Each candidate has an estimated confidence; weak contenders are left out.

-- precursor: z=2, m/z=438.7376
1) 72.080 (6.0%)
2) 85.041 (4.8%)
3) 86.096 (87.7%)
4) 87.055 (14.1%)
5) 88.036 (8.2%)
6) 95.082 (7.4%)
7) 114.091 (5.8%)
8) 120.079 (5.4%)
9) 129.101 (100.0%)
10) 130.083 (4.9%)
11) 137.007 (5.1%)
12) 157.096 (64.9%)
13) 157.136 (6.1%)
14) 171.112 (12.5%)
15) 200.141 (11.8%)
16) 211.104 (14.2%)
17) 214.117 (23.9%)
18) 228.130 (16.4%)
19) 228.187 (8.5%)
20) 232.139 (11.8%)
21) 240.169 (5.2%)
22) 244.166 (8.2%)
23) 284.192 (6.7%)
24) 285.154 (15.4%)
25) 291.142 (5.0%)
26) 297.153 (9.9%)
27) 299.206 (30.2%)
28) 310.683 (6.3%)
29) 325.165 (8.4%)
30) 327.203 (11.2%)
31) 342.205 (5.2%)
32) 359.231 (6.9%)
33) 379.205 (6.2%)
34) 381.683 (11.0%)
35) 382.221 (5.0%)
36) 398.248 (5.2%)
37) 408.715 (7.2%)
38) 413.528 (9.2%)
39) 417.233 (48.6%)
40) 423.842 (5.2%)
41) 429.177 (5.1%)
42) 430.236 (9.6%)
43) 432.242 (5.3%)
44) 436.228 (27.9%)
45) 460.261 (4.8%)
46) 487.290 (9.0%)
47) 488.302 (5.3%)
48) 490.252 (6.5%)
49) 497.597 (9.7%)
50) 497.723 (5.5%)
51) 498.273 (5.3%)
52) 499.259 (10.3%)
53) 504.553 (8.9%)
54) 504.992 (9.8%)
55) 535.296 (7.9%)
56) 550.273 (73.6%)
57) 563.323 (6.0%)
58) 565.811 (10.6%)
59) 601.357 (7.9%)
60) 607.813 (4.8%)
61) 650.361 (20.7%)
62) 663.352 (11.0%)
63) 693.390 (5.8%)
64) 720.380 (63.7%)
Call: (carb)-IGINGFGR
Conf.: 90%
PTMs: carbamylation on the N-terminus
Elemental formula: C38H61N13O11
Calculated mass: 875.4614 Da
Mass error: -0.8 ppm
Explained intensity: 58%
Backbone bonds with an ion: 6 of 7
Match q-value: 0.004
Identified fragments: 232.139 is y2, 379.205 is y3, 436.228 is y4, 550.273 is y5, 663.352 is y6, 720.380 is y7, 157.096 is b1, 214.117 is b2, 327.203 is b3, 498.273 is b5, 129.101 is a1, 299.206 is a3, 171.112 is internal GI, 285.154 is internal GIN, 86.096 is imm(L/I), 87.055 is imm(N), 120.079 is imm(F)

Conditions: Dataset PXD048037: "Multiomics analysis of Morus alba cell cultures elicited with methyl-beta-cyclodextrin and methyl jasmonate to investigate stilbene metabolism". Sample origin: Morus alba. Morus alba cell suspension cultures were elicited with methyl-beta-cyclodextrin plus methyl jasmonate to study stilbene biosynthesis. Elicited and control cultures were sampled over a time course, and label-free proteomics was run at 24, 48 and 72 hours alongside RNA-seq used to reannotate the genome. Recorded for this sample: material: suspension culture cells; extract: total protein, phenol extraction, tryptic digest. Proteins were cut into peptides with trypsin. Spectra were acquired by CID fragmentation; the instrument was 6550 iFunnel Q-TOF LC/MS.